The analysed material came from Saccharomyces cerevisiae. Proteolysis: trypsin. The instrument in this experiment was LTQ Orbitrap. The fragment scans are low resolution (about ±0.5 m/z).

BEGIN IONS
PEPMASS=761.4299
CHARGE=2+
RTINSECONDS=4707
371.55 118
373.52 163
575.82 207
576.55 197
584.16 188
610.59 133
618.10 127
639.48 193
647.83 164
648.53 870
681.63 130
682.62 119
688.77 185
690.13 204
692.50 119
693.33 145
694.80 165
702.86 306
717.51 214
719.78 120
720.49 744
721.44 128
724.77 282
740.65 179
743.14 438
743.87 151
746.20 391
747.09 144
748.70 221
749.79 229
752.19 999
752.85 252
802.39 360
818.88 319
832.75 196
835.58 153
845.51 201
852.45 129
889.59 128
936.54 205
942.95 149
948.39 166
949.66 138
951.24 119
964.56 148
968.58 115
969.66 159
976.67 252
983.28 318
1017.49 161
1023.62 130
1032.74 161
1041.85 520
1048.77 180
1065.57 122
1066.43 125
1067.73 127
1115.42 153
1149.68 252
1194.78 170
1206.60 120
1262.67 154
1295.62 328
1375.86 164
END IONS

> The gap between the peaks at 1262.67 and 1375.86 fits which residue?
The gap comes to 113.19. The residue that fits is leucine or isoleucine (L/I), residue mass 113.08.

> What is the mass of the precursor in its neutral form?
Take the m/z, subtract 1.00728, multiply what remains by 2, and you get 1520.845 Da.

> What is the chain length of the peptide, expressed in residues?
The peptide has 13 residues.

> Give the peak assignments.
720.49: y6; 835.58: y7; 936.54: y8; 1065.57: y9; 1194.78: y10; 1295.62: y11; 648.53: y11 2+; 802.39: b7; 1149.68: b10; 1262.67: b11; 1375.86: b12; 752.19: precursor-H2O 2+; 721.44: y6 13C

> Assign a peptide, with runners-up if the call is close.
LITEETDPLHIIK, probability 0.99

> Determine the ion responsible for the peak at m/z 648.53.
Ion: y11 2+. m/z: 648.53. Corresponds to the last 11 residues (TEETDPLHIIK), charge 2+.

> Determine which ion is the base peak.
The identity of the m/z 752.19 peak is precursor-H2O 2+: the whole peptide after loss of water.

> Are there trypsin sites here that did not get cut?
It has none.

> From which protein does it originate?
tRNA-dihydrouridine(20a/20b) synthase [NAD(P)+] (DUS4, Q06063), residues 18 to 30.